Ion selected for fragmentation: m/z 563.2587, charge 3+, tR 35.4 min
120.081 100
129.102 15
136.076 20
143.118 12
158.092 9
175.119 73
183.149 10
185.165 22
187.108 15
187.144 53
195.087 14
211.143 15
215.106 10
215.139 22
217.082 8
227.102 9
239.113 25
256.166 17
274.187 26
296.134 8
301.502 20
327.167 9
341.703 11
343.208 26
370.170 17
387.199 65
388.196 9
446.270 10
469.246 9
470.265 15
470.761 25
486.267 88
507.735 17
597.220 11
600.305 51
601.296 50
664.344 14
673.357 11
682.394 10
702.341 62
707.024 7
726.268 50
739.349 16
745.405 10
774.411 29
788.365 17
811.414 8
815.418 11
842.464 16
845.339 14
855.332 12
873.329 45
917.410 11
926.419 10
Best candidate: THGEDGEFITDVPDR
Probability correct: 99%
PTMs: none | Molecular formula: C71H106N20O28 | Monoisotopic mass: 1686.7485 Da | Intensity explained: 59% | Source protein: 2-C-methyl-D-erythritol 4-phosphate cytidylyltransferase (ispD, A0ABY6I547) | Position in protein: 157-171 | Protein's organism: Streptomyces peucetius | Measured neutral mass: 1686.754 Da
Peak annotations: 120.08 = immonium F, 486.27 = y4+, 175.12 = y1+, 387.20 = y3+, 702.34 = y6+, 187.14 = internal-IT-CO, 601.30 = y5+, 726.27 = b7+, 873.33 = b8+, 239.11 = b2+, 215.14 = internal-IT, 370.17 = y3-NH3+, 845.34 = a8+, 195.09 = internal-HG, 855.33 = b8-H2O+, 597.22 = b6+, 815.42 = y7+, 469.25 = y4-NH3+, 158.09 = y1-NH3+, 296.13 = b3+, 217.08 = internal-TD

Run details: The sample material stems from Streptomyces peucetius subsp. caesius. The digestion used trypsin. Fragmentation was carried out by HCD, with Q Exactive HF as the instrument.